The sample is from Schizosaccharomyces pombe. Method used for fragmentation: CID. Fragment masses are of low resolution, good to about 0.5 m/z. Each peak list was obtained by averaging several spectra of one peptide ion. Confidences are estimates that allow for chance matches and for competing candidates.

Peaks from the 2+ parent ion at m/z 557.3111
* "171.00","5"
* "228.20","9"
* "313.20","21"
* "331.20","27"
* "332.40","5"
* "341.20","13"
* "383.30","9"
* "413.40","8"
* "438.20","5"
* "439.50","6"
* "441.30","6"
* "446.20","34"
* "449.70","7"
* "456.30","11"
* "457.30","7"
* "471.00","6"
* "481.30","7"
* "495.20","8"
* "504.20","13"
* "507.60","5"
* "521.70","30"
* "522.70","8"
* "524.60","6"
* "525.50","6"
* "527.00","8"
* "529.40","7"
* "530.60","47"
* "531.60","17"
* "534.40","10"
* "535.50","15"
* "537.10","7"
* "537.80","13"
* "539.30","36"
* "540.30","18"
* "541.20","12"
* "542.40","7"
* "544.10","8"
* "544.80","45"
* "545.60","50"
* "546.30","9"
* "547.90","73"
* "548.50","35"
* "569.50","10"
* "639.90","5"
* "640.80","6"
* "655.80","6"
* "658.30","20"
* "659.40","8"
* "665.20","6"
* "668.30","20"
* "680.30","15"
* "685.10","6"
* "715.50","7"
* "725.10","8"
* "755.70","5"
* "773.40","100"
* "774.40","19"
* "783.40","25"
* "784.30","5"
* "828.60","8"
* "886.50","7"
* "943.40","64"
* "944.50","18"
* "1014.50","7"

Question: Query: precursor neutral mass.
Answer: It is 1112.608 Da, since (m/z − 1.00728) × 2 gives that value.

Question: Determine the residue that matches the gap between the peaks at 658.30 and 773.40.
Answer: Spacing 115.10 -> aspartate (D), residue mass 115.03.

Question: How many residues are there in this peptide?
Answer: The peptide is 11 residues long.

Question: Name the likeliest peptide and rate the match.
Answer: VAGIDIVDPSK
Posterior probability: 99%
Lower-ranked matches: none in contention

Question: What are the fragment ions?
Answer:
773.40,y7
547.90,precursor-18^2
943.40,y9
446.20,y4
331.20,y3
783.40,b8
313.20,a4 or y3-18
658.30,y6
668.30,b7
774.40,y7+i
944.50,y9+i
341.20,b4
456.30,b5
228.20,b3
659.40,y6+i
1014.50,y10
886.50,y8
438.20,b5-18
784.30,b8+i
171.00,b2